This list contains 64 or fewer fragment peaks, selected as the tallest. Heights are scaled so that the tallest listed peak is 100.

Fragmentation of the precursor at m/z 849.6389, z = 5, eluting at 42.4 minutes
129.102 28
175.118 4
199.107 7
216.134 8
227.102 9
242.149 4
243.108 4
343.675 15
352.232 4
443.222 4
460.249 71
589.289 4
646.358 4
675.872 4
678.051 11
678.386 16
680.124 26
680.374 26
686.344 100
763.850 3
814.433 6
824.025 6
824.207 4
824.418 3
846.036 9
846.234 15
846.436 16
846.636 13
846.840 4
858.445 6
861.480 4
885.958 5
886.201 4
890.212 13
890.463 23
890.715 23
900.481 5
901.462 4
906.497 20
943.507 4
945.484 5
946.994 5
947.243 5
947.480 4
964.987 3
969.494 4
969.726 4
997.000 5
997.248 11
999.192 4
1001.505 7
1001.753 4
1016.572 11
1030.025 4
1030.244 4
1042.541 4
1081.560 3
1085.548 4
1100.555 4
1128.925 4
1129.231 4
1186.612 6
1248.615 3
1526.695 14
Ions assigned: 175.118 = y1, 460.249 = y4, 589.289 = y5, 686.344 = y6, 343.675 = y6(2+), 814.433 = y7, 901.462 = y8, 906.497 = y23(3+), 999.192 = y25(3+), 646.358 = b5, 861.480 = b7, 1248.615 = b10, 1526.695 = b12, 763.850 = b12(2+), 1186.612 = b29(3+), 443.222 = y4-NH3, 352.232 = b3-H2O, 846.036 = p-NH3(5+), 199.107 = int PE-CO, 216.134 = int SK, 227.102 = int PE, 242.149 = int LQ, 846.234 = p-NH3(5+) 13C, 846.436 = p-NH3(5+) 13C2, 846.636 = p-NH3(5+) 13C3
Peptide call: KLQEFSKEEEYDIRTQVSAVVQRKYWTSKPEPSTR with an M+1 precursor, 90%
Monoisotopic mass: 4242.1709 Da
Backbone bonds with an ion: 10 of 34
Protein: Tripartite motif-containing protein 16 (TRIM16, O95361)
Protein positions: 331-365
Observed mass: 4243.158 Da (M+1 peak)

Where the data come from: The analysed material came from Homo sapiens. Proteins were cut into peptides with trypsin. The method of fragmentation was HCD.